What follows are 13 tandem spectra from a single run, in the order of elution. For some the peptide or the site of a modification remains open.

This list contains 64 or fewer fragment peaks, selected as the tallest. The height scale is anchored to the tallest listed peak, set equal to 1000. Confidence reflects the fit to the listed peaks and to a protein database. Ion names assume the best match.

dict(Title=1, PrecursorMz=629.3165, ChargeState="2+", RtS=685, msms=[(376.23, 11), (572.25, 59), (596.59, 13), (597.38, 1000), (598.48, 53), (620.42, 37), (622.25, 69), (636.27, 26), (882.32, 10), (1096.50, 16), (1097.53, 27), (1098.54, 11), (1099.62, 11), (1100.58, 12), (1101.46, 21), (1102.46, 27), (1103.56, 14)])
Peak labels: b1+ = 376.23 | parent-H2O++ = 620.42 | b3+ = 622.25 | y5+ = 636.27
Peptide call: [TMTpro]-AMDNM[Oxidation]TVR (prob. 0.85)
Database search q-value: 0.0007
Protein's organism: Mus musculus

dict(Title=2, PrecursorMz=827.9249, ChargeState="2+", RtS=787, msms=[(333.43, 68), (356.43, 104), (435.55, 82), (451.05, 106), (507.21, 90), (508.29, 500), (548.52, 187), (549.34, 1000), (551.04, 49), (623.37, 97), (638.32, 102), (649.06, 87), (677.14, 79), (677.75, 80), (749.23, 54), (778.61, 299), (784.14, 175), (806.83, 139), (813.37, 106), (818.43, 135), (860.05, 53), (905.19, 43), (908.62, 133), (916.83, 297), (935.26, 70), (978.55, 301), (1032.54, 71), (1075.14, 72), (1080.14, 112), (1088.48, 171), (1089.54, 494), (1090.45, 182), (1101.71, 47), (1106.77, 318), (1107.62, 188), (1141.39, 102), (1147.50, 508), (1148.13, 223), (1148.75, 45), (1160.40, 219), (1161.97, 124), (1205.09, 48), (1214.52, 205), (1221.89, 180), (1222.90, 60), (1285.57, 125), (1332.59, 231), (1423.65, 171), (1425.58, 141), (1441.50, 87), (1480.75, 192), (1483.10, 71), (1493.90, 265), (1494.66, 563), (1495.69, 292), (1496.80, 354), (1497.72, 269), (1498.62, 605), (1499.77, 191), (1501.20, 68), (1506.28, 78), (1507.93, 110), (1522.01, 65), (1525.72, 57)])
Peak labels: y2+ = 508.29 | b2+ = 549.34 | y3+ = 623.37 | b3+ = 677.14 | y6+ = 978.55 | b6+ = 1032.54 | y7-NH3+ = 1089.54 | y7-NH3+ iso1 = 1090.45 | y7+ = 1106.77 | y7+ iso1 = 1107.62 | b7+ = 1147.50
Peptide call: [TMTpro]-EDQPEEDGK[TMTpro] (prob. 0.99)
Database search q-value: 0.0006
Protein's organism: Mus musculus

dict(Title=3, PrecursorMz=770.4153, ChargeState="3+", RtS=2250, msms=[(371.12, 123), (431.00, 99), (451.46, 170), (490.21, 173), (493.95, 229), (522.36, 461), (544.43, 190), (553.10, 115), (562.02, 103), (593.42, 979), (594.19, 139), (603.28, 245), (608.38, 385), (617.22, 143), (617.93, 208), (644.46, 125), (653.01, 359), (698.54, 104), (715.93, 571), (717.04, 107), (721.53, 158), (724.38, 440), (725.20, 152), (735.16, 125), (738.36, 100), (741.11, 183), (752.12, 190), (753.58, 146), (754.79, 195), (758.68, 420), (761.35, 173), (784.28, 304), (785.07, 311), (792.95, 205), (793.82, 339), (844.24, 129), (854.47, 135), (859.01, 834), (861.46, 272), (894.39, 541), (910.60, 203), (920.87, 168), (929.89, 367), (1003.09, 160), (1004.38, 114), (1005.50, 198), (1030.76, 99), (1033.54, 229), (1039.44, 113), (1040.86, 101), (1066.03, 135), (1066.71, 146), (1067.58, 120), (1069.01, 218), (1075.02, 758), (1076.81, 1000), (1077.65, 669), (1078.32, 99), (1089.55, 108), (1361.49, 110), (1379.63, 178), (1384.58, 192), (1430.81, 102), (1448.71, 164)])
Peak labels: b2+ = 490.21 | y2+ = 522.36 | y3+ = 593.42 | b3+ or y9++ = 603.28 | b8-H2O++ = 608.38 | b8++ = 617.22 | b9++ = 653.01 | b11-H2O++ = 715.93 | y4+ = 724.38 | y4+ iso1 = 725.20 | y11++ = 735.16 | b12++ = 793.82 | b13++ = 859.01 | y5+ = 861.46 | b14++ = 894.39 | y14++ = 910.60 | b15++ = 929.89 | b6+ = 1004.38 | y7+ = 1005.50 | b11+ = 1448.71
Peptide call: [TMTpro]-NAIHTYTQAGSHMAAK[TMTpro] (prob. 0.99)
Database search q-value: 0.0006
Protein's organism: Mus musculus

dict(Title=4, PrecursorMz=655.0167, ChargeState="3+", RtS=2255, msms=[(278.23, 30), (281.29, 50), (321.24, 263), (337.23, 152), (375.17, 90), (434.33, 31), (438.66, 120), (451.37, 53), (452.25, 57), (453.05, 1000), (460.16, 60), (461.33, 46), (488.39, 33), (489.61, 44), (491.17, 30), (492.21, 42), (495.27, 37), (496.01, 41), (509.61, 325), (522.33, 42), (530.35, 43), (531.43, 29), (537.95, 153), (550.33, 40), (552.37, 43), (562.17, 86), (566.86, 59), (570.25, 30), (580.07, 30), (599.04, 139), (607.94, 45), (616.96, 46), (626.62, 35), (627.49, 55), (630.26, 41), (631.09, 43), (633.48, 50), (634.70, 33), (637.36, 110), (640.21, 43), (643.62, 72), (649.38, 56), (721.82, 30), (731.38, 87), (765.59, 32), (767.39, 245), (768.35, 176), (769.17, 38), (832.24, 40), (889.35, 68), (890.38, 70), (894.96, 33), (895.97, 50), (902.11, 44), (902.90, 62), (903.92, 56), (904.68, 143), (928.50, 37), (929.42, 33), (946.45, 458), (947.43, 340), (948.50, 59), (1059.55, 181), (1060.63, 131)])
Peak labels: b1+ = 434.33 | b5++ = 453.05 | b2+ = 491.17 | b6++ = 509.61 | y10++ = 530.35 | b7++ = 537.95 | y11++ = 599.04 | b9++ = 616.96 | y5+ = 630.26 | y6+ = 731.38 | b4+ = 767.39 | y8+ = 889.35 | b14++ = 894.96 | y9-H2O+ = 928.50 | y9+ = 946.45 | y9+ iso1 = 947.43 | y10+ = 1059.55 | y10+ iso1 = 1060.63
Peptide call: [TMTpro]-EGYLHIGGTTQQAQR (prob. 0.99)
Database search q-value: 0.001
Protein's organism: Mus musculus

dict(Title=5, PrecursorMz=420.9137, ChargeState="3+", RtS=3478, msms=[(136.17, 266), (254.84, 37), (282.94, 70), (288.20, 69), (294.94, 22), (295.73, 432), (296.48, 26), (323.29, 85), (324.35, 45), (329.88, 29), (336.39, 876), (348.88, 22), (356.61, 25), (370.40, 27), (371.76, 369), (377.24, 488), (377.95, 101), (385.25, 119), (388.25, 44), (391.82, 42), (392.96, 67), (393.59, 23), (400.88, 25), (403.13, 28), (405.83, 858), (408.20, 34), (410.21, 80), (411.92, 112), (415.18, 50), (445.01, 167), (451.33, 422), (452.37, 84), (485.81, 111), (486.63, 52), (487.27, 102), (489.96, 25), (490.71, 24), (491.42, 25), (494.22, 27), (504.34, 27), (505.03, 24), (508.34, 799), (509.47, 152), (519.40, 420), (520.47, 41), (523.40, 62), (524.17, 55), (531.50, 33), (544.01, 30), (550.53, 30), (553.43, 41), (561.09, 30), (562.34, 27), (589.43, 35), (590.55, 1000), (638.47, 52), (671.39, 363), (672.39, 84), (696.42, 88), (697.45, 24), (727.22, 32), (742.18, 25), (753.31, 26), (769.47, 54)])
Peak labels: immonium Y = 136.17 | y4++ = 254.84 | y2+ = 288.20 | b3++ = 295.73 | y5++ = 336.39 | y6++ = 371.76 | b4++ = 377.24 | b5++ = 405.83 | y3+ = 451.33 | y3+ iso1 = 452.37 | b6++ = 487.27 | a2+ = 491.42 | y4+ = 508.34 | y4+ iso1 = 509.47 | b2+ = 519.40 | b2+ iso1 = 520.47 | b3+ = 590.55 | y5+ = 671.39 | y5+ iso1 = 672.39
Peptide call: [TMTpro]-TIAYGYIR (prob. 0.99)
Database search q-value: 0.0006
Protein's organism: Mus musculus

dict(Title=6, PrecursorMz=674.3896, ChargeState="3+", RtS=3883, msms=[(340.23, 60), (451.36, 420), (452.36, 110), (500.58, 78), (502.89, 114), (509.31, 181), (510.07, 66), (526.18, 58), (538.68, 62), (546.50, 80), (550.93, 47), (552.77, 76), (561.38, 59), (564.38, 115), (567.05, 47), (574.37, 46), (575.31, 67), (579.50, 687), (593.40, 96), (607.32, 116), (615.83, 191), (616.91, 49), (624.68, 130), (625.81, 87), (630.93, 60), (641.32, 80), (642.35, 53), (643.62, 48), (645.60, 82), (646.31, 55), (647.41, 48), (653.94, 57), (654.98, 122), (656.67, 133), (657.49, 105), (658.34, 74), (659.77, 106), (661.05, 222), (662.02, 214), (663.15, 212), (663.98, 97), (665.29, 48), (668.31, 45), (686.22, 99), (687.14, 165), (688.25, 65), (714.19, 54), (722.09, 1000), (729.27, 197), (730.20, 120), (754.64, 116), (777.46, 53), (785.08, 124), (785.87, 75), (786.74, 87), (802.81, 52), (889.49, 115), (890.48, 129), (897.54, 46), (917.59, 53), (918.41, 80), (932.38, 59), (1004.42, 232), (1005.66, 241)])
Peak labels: y1+ = 451.36 | y1+ iso1 = 452.36 | b6++ = 502.89 | y6++ = 509.31 | b2+ = 546.50 | y7++ = 552.77 | y2-H2O+ = 561.38 | y2+ = 579.50 | b8++ = 615.83 | b10++ = 722.09 | a5+ = 889.49 | b5+ = 917.59 | b6+ = 1004.42
Peptide call: [TMTpro]-LQENQSPELVQK[TMTpro] (prob. 0.99)
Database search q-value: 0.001
Protein's organism: Mus musculus

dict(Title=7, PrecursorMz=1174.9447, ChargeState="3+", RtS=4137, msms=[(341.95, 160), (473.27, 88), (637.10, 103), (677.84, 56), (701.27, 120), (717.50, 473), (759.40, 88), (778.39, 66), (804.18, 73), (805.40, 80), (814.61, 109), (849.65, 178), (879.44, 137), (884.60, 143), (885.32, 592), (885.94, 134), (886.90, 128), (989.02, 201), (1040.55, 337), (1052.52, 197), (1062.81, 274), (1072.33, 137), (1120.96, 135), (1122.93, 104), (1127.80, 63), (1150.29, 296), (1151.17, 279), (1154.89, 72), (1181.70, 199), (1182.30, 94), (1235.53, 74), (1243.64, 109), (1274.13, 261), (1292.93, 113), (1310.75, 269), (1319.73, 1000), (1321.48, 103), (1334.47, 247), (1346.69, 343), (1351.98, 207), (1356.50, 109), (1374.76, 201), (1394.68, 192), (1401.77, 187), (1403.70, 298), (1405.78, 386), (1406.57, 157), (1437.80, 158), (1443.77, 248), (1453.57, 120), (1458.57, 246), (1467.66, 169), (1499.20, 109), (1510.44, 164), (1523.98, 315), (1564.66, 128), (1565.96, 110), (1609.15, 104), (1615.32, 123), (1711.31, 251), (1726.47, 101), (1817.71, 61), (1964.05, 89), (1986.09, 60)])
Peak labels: b4+ = 717.50 | y6+ = 778.39 | y15++ = 805.40 | b5+ = 814.61 | y7+ = 849.65 | b16-H2O++ or b6+ = 885.32 | y22++ = 1122.93 | b9+ = 1181.70 | y24++ = 1235.53 | y26-H2O++ = 1310.75 | y26++ = 1319.73 | b27++ = 1401.77 | y28++ = 1403.70 | y29++ = 1467.66 | b30-H2O++ = 1499.20 | y30++ = 1523.98 | b18+ = 1986.09
Peptide call: [TMTpro]-GNLQPAPAQPPGDPAAQASVSNGEDAGGGVGK[TMTpro] (prob. 0.90)
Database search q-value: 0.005
Protein's organism: Mus musculus

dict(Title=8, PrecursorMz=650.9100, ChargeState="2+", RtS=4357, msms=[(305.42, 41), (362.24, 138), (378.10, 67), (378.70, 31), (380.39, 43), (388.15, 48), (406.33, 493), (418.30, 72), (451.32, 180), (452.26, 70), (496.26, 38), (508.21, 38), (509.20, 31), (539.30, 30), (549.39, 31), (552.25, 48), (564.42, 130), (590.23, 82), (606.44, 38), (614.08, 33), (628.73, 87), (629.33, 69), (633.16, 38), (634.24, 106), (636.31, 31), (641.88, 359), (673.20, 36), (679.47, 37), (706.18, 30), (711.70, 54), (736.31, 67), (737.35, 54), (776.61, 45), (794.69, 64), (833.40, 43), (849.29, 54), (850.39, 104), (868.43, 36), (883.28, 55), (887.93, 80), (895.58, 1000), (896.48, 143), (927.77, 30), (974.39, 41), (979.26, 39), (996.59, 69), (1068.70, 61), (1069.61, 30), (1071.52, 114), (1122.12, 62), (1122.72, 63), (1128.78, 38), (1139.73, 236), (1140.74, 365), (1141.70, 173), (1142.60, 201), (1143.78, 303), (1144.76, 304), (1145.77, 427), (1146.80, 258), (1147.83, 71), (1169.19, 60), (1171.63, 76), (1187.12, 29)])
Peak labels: nothing assigned
Peptide call: not identified

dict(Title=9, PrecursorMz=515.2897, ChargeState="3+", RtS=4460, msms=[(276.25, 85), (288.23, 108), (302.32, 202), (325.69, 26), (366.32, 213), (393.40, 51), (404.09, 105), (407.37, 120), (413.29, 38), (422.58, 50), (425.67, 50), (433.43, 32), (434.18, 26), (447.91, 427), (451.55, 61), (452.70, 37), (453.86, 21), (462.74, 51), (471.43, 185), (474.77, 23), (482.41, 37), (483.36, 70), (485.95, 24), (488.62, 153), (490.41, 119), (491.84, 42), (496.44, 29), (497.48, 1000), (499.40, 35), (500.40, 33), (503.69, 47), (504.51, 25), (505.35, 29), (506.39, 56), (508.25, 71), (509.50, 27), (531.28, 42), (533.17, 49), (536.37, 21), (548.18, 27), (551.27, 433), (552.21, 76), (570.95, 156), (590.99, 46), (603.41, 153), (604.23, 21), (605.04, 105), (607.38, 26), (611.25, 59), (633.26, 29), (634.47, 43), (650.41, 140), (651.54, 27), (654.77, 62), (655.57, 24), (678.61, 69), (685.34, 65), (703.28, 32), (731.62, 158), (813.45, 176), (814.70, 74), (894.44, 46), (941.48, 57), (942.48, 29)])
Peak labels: y2+ = 276.25 | b3++ = 302.32 | b4++ = 366.32 | y3+ = 404.09 | y6++ = 407.37 | b1+ = 433.43 | b5++ = 447.91 | y7++ = 471.43 | b6-H2O++ = 488.62 | b2+ = 490.41 | b6++ = 497.48 | y4+ = 551.27 | y4+ iso1 = 552.21 | b7++ = 570.95 | b3+ = 603.41 | b3+ iso1 = 604.23 | y5+ = 650.41 | y5+ iso1 = 651.54 | b4+ = 731.62 | y6+ = 813.45 | b5+ = 894.44 | y7+ = 941.48 | y7+ iso1 = 942.48
Peptide call: [TMTpro]-QGIQYVFQTR (prob. 0.99)
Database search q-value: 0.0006
Protein's organism: Mus musculus

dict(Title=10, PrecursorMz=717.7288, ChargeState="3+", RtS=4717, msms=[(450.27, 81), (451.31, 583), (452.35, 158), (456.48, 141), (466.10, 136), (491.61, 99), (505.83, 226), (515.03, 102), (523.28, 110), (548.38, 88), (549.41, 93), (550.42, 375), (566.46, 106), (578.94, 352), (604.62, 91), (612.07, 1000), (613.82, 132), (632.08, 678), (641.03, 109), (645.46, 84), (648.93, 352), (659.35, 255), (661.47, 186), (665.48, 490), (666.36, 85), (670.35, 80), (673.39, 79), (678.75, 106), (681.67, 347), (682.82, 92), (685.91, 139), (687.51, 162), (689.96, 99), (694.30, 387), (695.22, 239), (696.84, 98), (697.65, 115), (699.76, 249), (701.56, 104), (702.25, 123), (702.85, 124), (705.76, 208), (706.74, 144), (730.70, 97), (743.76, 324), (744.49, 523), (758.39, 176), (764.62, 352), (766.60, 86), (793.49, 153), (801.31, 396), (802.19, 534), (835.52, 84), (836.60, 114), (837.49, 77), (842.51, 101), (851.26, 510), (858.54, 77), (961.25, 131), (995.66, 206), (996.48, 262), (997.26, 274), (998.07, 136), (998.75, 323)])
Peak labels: y1+ = 451.31 | y1+ iso1 = 452.35 | b7++ = 515.03 | a3+ = 548.38 | y2+ = 550.42 | b8++ = 578.94 | y8++ = 612.07 | y3+ = 665.48 | y3+ iso1 = 666.36 | b4-H2O+ = 687.51 | b10++ = 694.30 | y4+ = 764.62 | b12++ = 801.31 | y5+ = 835.52 | b5+ = 842.51 | b13++ = 851.26 | y6+ = 995.66
Peptide call: [TMTpro]-SALEHSVQC[Carbamidomethyl]AVDVK[TMTpro] (prob. 0.99)
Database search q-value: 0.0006
Protein's organism: Mus musculus

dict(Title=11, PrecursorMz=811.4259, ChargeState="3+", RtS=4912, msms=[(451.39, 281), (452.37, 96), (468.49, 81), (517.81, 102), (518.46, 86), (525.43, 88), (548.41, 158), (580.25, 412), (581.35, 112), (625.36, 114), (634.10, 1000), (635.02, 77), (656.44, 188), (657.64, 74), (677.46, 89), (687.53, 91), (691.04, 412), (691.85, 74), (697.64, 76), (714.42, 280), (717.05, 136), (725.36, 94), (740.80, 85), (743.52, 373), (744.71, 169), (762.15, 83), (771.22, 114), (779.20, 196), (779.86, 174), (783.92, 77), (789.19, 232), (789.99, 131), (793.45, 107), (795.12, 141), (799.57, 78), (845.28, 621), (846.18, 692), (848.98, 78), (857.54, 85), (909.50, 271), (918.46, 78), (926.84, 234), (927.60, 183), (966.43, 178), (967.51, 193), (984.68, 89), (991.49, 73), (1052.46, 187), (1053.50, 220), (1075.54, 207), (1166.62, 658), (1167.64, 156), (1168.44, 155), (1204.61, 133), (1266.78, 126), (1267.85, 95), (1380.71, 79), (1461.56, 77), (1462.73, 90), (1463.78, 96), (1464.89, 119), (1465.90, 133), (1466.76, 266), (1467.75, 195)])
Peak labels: y1+ = 451.39 | y1+ iso1 = 452.37 | y2+ = 580.25 | y2+ iso1 = 581.35 | y8++ = 634.10 | y9++ = 691.04 | y10++ = 740.80 | y3+ = 743.52 | y3+ iso1 = 744.71 | y11++ = 783.92 | b12++ = 789.19 | b13++ = 845.28 | y5-NH3+ = 967.51 | y5+ = 984.68 | b15++ = 991.49 | b7+ = 1052.46 | b8+ = 1166.62 | b8+ iso1 = 1167.64 | y8+ = 1266.78 | y8+ iso1 = 1267.85 | y9+ = 1380.71
Peptide call: [TMTpro]-MVDESSVNPGQQLYEK[TMTpro] (prob. 0.99)
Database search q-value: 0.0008
Protein's organism: Mus musculus

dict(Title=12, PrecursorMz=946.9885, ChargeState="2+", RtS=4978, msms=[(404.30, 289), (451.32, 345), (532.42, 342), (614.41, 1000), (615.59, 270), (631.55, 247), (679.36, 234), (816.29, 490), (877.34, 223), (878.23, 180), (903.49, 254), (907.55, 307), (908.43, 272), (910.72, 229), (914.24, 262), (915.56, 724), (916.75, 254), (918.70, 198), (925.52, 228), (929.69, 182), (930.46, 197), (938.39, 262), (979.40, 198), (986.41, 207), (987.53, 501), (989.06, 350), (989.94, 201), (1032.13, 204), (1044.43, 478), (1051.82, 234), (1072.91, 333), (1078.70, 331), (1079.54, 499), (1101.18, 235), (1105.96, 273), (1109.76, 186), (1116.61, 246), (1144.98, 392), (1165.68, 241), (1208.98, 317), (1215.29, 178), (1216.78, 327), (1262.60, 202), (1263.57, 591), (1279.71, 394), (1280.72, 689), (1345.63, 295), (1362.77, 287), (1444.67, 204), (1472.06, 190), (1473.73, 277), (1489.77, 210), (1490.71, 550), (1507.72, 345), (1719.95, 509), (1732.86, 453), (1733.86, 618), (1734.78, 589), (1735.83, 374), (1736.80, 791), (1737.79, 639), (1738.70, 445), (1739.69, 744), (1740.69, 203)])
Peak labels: b1+ = 404.30 | b2+ = 532.42 | y5+ = 614.41 | y5+ iso1 = 615.59 | b3+ = 631.55 | b5+ = 907.55 | y8+ = 929.69 | parent-H2O++ = 938.39 | y9+ = 986.41 | y11+ = 1262.60 | b9+ = 1279.71 | y13+ = 1489.77
Peptide call: [TMTpro]-VQVFEGAEDNLPDR (prob. 0.90)
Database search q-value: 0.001
Protein's organism: Mus musculus

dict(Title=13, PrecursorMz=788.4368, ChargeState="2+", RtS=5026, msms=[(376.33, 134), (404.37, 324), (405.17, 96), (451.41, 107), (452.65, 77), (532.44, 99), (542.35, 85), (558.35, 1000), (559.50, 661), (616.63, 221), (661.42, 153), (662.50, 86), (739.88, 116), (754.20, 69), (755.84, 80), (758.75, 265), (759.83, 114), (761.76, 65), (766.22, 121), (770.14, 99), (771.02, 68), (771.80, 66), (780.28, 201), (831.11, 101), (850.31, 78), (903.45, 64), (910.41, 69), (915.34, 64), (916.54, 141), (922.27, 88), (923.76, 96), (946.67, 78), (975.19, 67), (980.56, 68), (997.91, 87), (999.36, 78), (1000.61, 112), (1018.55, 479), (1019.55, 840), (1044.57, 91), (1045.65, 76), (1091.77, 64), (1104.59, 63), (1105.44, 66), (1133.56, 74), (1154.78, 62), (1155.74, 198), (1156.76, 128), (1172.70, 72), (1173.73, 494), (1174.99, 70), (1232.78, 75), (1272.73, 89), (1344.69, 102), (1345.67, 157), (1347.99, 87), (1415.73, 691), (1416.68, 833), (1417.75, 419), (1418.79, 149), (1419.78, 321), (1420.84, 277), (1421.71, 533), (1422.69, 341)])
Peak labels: a1+ = 376.33 | b1+ = 404.37 | b2+ = 532.44 | y5+ = 558.35 | b3+ = 661.42 | b3+ iso1 = 662.50 | parent-NH3++ = 780.28 | b5+ = 903.45 | y8+ = 915.34 | b6-H2O+ = 1000.61 | b6+ = 1018.55 | y9+ = 1044.57 | y9+ iso1 = 1045.65 | a7+ = 1104.59 | y10-H2O+ = 1154.78 | y10+ = 1172.70 | b9+ = 1344.69
Peptide call: [TMTpro]-VQEEIDNVIGR (prob. 0.99)
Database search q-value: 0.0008

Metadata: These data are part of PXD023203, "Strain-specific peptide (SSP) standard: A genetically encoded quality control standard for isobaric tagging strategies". Species: Mus musculus. A TMTpro 16-plex reference sample built from liver proteomes of eight genetically divergent mouse strains serves as a standard to measure reporter-ion interference, using peptides carrying strain-specific missense variants. The same mixed standard was injected in triplicate with three acquisition methods (high-resolution MS2, SPS-MS3, real-time-search MS3), each with and without FAIMS ion mobility. The sample: material: liver; mixed channels: liver from 8 mouse strains (129S1/SvImJ, A/J, C57BL/6J, CAST/EiJ, NOD/ShiLtJ, NZO/HlLtJ, PWK/PhJ, WSB/EiJ). Protease used: trypsin. Measured on Orbitrap Eclipse (CID). Expect fragment mass errors of up to 0.5 m/z.